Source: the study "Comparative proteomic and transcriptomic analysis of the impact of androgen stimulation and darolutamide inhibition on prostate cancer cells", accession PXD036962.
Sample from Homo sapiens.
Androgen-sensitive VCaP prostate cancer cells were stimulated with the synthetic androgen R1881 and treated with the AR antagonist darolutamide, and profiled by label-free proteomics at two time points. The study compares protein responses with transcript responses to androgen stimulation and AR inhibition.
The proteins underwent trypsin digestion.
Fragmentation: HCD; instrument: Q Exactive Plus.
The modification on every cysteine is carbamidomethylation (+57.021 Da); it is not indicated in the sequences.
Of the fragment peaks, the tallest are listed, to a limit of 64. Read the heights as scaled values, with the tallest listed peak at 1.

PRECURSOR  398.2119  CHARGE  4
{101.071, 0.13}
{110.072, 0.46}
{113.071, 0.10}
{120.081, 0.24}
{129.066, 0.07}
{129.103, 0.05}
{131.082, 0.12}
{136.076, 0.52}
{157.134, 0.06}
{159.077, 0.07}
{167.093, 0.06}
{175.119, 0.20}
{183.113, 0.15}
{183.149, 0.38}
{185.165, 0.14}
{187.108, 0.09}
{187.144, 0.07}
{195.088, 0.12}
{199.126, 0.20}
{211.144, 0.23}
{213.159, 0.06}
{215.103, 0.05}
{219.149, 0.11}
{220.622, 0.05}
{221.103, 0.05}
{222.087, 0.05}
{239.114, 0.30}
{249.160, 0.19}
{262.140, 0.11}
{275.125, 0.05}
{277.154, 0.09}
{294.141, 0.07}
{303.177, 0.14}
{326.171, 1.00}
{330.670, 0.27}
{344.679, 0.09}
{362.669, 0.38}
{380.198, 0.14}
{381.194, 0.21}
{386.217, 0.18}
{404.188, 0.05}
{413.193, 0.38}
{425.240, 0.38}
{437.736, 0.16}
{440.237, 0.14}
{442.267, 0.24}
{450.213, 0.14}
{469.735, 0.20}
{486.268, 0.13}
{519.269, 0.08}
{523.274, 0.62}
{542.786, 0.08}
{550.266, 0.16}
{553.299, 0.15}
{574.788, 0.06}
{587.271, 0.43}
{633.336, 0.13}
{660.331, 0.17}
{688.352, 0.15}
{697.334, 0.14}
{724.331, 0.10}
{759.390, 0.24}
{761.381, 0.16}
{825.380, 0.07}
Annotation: imm(Q) (101.071), imm(H) (110.072), y1 (175.119), a2 (183.149), internal VI-CO (185.165), internal DV-CO (187.108), b2 (211.144), internal VI (213.159), internal DV (215.103), internal TH-H2O (221.103), internal TH (239.114), y4-CH4SO(2+) (262.140), internal HH (275.125), y4(2+) (294.141), y2 (303.177), b3 (326.171), y5-CH4SO(2+) (330.670), y5(2+) (362.669), y6-CH4SO(2+) (381.194), y3-CH4SO (386.217), y6-H2O(2+) (404.188), y6(2+) (413.193), b4 (425.240), y7-CH4SO(2+) (437.736), internal QVIT (442.267), y3 (450.213), y7(2+) (469.735), y8(2+) (519.269), y4-CH4SO (523.274), b5 (553.299), y9-NH3(2+) (574.788), y4 (587.271), y5-CH4SO (660.331), y5 (724.331), y6-CH4SO (761.381), y6 (825.380)
First choice: PIDVQVITHHM[Oxidation]QR (near certain, 99%)
Chemical formula: C68H112N22O20S
Share of listed intensity explained: 68%
Bond coverage: 11 of 12
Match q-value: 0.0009
Protein match: Actin-related protein 3 (ACTR3, P61158)
Order not fixed by the main ion series: P1-I2